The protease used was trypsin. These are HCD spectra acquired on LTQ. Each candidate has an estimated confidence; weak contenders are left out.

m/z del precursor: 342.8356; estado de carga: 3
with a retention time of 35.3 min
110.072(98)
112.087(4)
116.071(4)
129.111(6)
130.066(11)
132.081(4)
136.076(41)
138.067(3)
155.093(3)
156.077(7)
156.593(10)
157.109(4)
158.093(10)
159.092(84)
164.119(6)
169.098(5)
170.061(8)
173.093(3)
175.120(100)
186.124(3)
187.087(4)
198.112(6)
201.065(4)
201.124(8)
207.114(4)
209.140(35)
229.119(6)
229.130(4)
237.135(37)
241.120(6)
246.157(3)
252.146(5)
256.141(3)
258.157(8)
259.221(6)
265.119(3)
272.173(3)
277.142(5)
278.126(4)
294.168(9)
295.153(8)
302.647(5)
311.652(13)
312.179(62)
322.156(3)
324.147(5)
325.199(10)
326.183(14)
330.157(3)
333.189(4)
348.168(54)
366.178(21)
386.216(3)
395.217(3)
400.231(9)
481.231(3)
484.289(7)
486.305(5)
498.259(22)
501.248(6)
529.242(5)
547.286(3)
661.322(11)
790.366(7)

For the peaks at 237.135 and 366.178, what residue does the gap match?
Taking the difference yields 129.043, in agreement with glutamate (E), residue mass 129.043.

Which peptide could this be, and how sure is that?
HVEYWHR 0.99

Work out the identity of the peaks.
110.072 is imm. H, 112.087 is imm. R-NH3, 136.076 is imm. Y, 156.593 is y2^2, 157.109 is y1-H2O, 158.093 is y1-NH3, 159.092 is imm. W, 175.120 is y1, 201.124 is int VE-CO, 209.140 is a2, 229.119 is int VE, 237.135 is b2, 241.120 is y3-NH3^2, 294.168 is y2-H2O, 295.153 is y2-NH3, 312.179 is y2, 324.147 is int WH, 348.168 is b3-H2O, 366.178 is b3, 481.231 is y3-NH3, 498.259 is y3, 501.248 is a4, 529.242 is b4, 661.322 is y4, 790.366 is y5